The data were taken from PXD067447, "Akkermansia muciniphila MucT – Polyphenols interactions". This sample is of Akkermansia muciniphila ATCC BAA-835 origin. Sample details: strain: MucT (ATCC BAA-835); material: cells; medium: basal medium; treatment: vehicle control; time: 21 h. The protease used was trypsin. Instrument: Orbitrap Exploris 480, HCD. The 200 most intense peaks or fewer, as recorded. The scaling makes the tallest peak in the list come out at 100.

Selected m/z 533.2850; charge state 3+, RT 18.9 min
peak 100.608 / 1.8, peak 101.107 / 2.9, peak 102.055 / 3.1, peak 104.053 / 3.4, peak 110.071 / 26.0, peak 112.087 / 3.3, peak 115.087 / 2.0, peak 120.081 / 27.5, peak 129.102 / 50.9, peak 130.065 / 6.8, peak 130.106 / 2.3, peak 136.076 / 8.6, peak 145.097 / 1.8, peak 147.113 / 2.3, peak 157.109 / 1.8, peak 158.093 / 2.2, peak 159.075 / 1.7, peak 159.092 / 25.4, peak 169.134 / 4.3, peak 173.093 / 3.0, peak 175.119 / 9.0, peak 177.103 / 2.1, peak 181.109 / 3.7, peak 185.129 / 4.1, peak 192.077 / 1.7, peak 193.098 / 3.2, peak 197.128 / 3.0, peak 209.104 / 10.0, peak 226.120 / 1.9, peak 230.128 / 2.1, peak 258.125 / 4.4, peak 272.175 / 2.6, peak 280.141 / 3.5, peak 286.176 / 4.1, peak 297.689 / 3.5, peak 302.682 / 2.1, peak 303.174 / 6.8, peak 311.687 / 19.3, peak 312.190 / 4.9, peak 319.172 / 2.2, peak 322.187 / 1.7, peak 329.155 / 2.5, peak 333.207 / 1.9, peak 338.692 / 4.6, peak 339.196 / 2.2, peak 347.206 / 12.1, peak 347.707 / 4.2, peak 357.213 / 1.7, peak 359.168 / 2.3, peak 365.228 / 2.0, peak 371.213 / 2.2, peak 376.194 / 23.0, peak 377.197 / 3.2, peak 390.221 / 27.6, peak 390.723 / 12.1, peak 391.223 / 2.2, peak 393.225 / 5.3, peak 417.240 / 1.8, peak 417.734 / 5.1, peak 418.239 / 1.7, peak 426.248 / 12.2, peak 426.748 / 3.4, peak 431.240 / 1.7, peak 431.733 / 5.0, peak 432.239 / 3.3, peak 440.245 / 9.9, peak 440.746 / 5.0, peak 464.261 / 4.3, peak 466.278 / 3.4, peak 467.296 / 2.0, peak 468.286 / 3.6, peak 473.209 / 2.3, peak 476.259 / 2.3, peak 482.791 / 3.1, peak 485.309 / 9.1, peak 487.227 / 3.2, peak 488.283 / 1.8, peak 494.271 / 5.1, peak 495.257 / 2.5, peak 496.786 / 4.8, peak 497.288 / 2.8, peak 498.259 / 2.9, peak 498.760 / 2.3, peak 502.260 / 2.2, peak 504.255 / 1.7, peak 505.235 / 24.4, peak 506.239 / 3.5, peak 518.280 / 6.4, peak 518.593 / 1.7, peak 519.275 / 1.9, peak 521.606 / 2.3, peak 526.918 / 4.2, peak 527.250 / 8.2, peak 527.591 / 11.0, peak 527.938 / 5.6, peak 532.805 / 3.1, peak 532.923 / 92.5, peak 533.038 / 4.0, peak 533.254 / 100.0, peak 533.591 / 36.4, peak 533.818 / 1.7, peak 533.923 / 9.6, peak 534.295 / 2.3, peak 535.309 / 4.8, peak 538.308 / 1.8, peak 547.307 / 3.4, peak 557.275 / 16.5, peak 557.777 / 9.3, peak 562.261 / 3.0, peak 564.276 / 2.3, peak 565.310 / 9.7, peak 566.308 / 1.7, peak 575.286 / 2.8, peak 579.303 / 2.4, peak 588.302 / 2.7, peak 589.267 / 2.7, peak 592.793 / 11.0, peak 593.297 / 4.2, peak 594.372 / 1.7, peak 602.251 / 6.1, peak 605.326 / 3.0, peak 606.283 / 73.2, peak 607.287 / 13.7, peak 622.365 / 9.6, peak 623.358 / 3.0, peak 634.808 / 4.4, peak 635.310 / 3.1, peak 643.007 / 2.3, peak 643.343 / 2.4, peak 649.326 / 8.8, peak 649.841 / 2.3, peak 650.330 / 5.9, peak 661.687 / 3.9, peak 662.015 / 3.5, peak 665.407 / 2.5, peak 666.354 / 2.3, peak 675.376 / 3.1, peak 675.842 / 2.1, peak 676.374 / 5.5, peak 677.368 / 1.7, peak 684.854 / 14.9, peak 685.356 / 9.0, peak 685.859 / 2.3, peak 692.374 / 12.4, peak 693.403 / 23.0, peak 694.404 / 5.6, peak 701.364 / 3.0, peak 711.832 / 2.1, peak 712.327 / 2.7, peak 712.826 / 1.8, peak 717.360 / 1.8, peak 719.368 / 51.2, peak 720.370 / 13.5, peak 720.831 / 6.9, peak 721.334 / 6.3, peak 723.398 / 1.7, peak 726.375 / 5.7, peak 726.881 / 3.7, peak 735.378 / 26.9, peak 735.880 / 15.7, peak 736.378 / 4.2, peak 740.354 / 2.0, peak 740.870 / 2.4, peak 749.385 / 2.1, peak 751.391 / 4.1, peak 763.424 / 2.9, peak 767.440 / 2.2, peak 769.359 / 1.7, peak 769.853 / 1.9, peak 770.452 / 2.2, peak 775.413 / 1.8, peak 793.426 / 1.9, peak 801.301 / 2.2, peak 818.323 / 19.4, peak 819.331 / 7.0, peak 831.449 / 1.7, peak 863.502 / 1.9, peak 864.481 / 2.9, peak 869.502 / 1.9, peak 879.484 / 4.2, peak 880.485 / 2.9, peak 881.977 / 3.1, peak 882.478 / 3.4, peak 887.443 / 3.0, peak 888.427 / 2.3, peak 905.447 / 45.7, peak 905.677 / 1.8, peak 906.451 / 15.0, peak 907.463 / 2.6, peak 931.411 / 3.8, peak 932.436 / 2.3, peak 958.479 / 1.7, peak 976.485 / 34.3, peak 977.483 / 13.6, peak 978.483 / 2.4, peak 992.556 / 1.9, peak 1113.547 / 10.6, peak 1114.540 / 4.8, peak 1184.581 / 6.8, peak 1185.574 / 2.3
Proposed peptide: KTAIAHAWLTEGSGR [near certain, 99%]
Formula: C70H112N22O21
Matched intensity: 51%
Bond coverage: 12 of 14
Taxon: Akkermansia muciniphila
Order not fixed by the main ion series: A3-I4, S13-G14
Assigned peaks:
101.11 a1
102.06 Imm-E
110.07 Imm-H
112.09 Imm-R-17
145.10 TA-28 internal
157.11 y1-18
158.09 y1-17
159.09 Imm-W
173.09 TA internal
175.12 y1
181.11 AH-28 internal
185.13 AI internal
209.10 AH internal
230.13 AW-28 internal
258.13 AW internal
280.14 AHA internal
286.18 TAI internal
302.68 b6-18^2
303.17 b6-17^2
311.69 b6^2
312.19 b6^2 iso1
319.17 y3
322.19 IAH internal
338.69 b7-17^2
339.20 b7-17^2 iso1
347.21 b7^2
347.71 b7^2 iso1
357.21 TAIA internal
359.17 y4-17
376.19 y4
377.20 y4 iso1
393.23 AIAH internal
431.24 b8-18^2
431.73 b8-17^2
432.24 b8-17^2 iso1
440.25 b8^2
440.75 b8^2 iso1
467.30 b5-18
468.29 b5-17
485.31 b5
487.23 y5-18
496.79 b9^2
497.29 b9^2 iso1
505.24 y5
506.24 y5 iso1
538.31 b10-18^2
547.31 b10^2
557.28 y10^2
557.78 y10^2 iso1
592.79 y11^2
593.30 y11^2 iso1
594.37 a6
606.28 y6
607.29 y6 iso1
622.37 b6
665.41 a7
675.84 y13-18^2
676.37 b7-17
684.85 y13^2
685.36 y13^2 iso1
685.86 y13^2 iso2
693.40 b7
694.40 b7 iso1
701.36 y7-18
719.37 y7
720.37 y7 iso1
726.38 y14-18^2
726.88 y14-18^2 iso1
735.38 y14^2
735.88 y14^2 iso1
736.38 y14^2 iso2
879.48 b8
880.49 b8 iso1
887.44 y8-18
888.43 y8-17
905.45 y8
906.45 y8 iso1
958.48 y9-18
976.49 y9
977.48 y9 iso1
978.48 y9 iso2
1113.55 y10
1184.58 y11
1185.57 y11 iso1
Probable co-eluting peptide: RGDSGETDLMFGRR (3+, m/z 532.92): b3 329.16, b5 473.21, y4 535.31, b6 602.25, y5 666.35, b8 818.32, b9 931.41